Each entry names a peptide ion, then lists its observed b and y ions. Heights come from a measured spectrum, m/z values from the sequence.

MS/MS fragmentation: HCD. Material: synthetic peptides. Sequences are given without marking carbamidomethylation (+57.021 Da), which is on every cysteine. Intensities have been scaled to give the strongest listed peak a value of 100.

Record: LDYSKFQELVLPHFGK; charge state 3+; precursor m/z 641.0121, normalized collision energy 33
147.113	4	y1
204.134	6	y2
229.118	32	b2
244.634	3	y4++
293.161	11	y5++
349.703	5	y6++
351.203	28	y3
392.182	4	b3
479.214	2	b4
488.262	21	y4
506.243	8	b8++
562.785	5	b9++
585.314	100	y5
607.309	2	b5
657.864	2	y11++
698.398	37	y6
721.911	7	y12++
754.377	3	b6
765.427	9	y13++
797.467	27	y7
846.959	17	y14++
882.436	4	b7
904.473	15	y15++
910.551	10	y8
1011.478	19	b8
1039.594	8	y9
1124.562	9	b9
1167.652	5	y10
1223.631	7	b10
1314.720	6	y11

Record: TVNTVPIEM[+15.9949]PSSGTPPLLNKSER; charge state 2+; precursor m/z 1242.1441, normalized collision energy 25
515.282	20	b5
985.007	100	y18++
1053.605	20	y9
1482.791	20	y14
1969.006	40	y18

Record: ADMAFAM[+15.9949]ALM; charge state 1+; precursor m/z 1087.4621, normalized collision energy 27
318.112	26	b3
389.149	27	b4
481.215	33	y4
536.217	37	b5
552.252	19	y5
607.254	67	b6
754.290	79	b7
825.327	100	b8
938.411	38	b9

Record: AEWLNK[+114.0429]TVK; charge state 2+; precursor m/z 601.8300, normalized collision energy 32
147.113	100	y1
201.087	26	b2
246.181	6	y2
347.229	12	y3
387.166	24	b3
408.751	3	y6++
501.790	26	y7++
566.311	2	y8++
589.367	18	y4
614.293	2	b5
703.410	66	y5
816.494	50	y6
1002.573	38	y7
1131.616	2	y8

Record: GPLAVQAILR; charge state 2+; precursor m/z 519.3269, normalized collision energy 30
155.081	60	b2
175.119	9	y1
268.166	39	b3
288.203	8	y2
339.203	33	b4
350.229	1	y6++
401.287	9	y3
438.271	15	b5
472.324	27	y4
490.816	12	y9++
566.330	3	b6
600.383	74	y5
637.367	1	b7
699.451	88	y6
750.451	2	b8
770.488	100	y7
883.572	39	y8

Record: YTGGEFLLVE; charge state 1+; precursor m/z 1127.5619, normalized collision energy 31
148.060	4	y1
247.129	21	y2
265.118	32	b2
322.140	9	b3
379.161	15	b4
508.204	71	b5
655.272	85	b6
768.356	100	b7
881.440	43	b8
980.509	11	b9

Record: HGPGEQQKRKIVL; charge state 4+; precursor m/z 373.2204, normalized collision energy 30
132.102	37	y1
195.088	100	b2
231.170	10	y2
349.162	88	b4
378.776	6	y6++
382.876	5	b10+++
420.570	14	b11+++
432.598	9	y11+++
442.806	8	y7++
451.605	3	y12+++
453.593	44	b12+++
478.204	23	b5
506.835	12	y8++
571.356	6	y9++
599.867	14	y10++
606.263	4	b6
630.352	6	b11++

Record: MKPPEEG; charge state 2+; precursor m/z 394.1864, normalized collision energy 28
205.082	5	y2
260.143	8	b2
357.195	3	b3
431.177	29	y4
528.230	100	y5
583.291	3	b5
656.325	32	y6

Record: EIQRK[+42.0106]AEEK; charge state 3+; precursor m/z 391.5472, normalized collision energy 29
147.113	94	y1
276.155	35	y2
401.725	100	y6++
405.198	23	y3
465.754	83	y7++
476.235	35	y4
522.296	18	y8++
527.294	41	b4
646.341	7	y5
897.479	4	b7

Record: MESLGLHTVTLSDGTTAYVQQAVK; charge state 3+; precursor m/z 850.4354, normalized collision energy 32
147.113	26	y1
246.181	14	y2
261.090	27	b2
317.218	16	y3
348.122	23	b3
445.277	24	y4
573.336	41	y5
672.404	54	y6
768.371	9	b7
791.410	11	y15++
835.467	100	y7
869.419	22	b8
906.504	85	y8
968.487	28	b9
1007.552	58	y9
1069.535	25	b10
1165.621	19	y11
1269.651	14	b12
1280.648	9	y12
1367.680	13	y13
1384.678	10	b13

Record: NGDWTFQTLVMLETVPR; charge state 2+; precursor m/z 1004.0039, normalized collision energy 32
172.072	47	b2
175.119	9	y1
272.172	81	y2
287.099	72	b3
371.240	18	y3
472.288	39	y4
473.178	27	b4
574.226	29	b5
601.330	46	y5
643.860	1	y11++
714.414	43	y6
721.294	10	b6
845.455	100	y7
849.353	5	b7
944.523	81	y8
950.400	7	b8
1057.607	57	y9
1063.484	4	b9
1158.655	85	y10
1162.553	5	b10
1286.714	73	y11
1293.593	1	b11
1433.782	63	y12
1534.830	38	y13
1720.909	3	y14